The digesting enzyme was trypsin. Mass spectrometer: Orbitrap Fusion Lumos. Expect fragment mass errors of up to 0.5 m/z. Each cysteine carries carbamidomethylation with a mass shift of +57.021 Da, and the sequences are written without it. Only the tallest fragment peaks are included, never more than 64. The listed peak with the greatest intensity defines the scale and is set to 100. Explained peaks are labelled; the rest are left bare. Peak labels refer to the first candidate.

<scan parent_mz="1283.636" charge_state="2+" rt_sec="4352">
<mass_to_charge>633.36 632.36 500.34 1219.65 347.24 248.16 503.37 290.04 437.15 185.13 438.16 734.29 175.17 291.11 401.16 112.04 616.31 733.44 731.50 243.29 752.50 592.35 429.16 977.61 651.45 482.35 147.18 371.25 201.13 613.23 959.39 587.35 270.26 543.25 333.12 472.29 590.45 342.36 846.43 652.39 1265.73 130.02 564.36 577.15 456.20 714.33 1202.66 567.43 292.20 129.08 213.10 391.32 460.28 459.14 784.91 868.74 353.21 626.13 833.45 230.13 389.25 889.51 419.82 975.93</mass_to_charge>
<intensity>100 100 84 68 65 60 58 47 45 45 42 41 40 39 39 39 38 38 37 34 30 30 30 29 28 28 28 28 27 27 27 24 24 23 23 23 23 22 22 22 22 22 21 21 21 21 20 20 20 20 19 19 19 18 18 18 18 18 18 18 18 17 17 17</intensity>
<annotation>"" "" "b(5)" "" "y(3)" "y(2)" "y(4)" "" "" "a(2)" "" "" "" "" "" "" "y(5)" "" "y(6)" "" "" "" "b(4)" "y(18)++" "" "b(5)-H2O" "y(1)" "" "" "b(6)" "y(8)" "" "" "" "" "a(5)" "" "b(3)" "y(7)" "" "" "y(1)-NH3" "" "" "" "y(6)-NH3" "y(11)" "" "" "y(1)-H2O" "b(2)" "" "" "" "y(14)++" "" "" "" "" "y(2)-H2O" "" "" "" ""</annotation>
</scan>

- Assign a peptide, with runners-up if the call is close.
  VLESAIANAEHNDGADIDDLK(fo)VTK
Reliability: 0.90
Lower-ranked matches: nothing close

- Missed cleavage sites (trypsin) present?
  Missed cleavages: none.

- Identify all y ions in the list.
  y1, y2, y3, y4, y5, y6, y7, y8, y11, y14 and y18.

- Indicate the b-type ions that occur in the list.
  b2, b3, b4, b5 and b6.

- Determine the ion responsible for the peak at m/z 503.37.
  What appears at m/z 503.37 is y(4), namely the last 4 residues (KVTK), charge 1+.